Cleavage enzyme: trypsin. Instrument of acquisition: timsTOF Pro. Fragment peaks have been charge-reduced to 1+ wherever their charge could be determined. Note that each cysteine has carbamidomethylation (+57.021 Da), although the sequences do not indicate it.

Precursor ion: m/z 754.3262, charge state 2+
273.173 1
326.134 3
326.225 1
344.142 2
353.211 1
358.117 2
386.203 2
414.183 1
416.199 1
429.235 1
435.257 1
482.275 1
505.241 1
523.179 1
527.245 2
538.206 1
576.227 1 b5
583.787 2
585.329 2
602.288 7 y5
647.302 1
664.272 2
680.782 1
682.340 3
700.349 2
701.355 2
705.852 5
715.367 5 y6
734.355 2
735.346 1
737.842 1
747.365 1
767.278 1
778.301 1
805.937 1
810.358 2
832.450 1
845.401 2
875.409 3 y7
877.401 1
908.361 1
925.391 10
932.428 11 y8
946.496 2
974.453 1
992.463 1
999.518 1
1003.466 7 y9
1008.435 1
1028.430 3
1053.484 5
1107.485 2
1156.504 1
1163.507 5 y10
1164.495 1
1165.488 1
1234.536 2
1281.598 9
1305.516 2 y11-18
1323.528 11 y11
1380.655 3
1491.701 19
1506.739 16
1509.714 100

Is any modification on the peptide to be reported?
Negative.

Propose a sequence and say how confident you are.
ALCCAGCLSENPR - firm